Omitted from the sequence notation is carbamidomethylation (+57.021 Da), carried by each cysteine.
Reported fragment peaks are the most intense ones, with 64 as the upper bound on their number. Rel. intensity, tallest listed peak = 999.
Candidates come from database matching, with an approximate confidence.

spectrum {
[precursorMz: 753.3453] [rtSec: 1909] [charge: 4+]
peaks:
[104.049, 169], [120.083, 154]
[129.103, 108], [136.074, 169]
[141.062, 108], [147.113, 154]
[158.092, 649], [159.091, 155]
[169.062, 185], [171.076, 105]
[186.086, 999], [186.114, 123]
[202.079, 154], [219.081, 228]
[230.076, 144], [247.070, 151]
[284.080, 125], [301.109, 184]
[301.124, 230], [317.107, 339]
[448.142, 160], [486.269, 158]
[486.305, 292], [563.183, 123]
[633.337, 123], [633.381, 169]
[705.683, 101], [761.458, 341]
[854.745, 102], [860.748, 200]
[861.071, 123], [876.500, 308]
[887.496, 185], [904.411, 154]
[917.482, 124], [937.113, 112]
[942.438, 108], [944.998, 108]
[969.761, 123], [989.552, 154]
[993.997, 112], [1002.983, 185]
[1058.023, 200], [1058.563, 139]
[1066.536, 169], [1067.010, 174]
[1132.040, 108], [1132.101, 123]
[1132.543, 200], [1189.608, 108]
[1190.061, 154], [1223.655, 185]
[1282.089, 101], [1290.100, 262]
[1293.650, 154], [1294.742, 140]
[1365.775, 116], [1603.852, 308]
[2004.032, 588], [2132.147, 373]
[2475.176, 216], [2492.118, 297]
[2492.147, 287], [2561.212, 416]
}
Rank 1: NADMSNDMQDDAVHTAAYALDKFPLEK
Confidence: secure, 99%
Calculated monoisotopic mass: 3009.3484 Da; Matched intensity: 60%; Backbone bonds with an ion: 15 of 26; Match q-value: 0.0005; Protein's organism: Opisthorchis viverrini; Neutral mass: 3009.352 Da; Order not fixed by the main ion series: N1-A2, N6-D7, A12-V13, H14-A17, Y18-A19, K22-E26
Peak identities: 147.113 [y1 +K], 761.458 [y6], 876.500 [y7 +D], 989.552 [y8 +L], 1223.655 [y10 +YA], 1603.852 [y14], 887.496 [y16++ +AV], 944.998 [y17++ +D], 2004.032 [y18 +D], 1066.536 [y19++ +Q], 1132.040 [y20++ +M], 2492.147 [y22 +ND], 1290.100 [y23++ +S], 942.438 [y25+++ +DM], 186.086 [b2 +NA], 301.109 [b3 +D], 129.103 [y1-H2O], 993.997 [y18-NH3++], 1058.023 [y19-NH3++], 2475.176 [y22-NH3], 2561.212 [y23-H2O], 169.062 [b2-NH3], 158.092 [a2], 219.081 [MS internal], 230.076 [ND internal], 317.107 [SND internal], 486.305 [KFPL internal], 120.083 [immonium F], 136.074 [immonium Y], 1132.543 [y20++ isotope]

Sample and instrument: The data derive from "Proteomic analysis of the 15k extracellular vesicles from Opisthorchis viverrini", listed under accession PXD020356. Origin (species): Opisthorchis viverrini. Conditions of this sample: material: extracellular vesicles pelleting at 15,000 g (microvesicles); extract: EV cargo (luminal) proteins. The digestion used trypsin. Instrument of acquisition: TripleTOF 6600.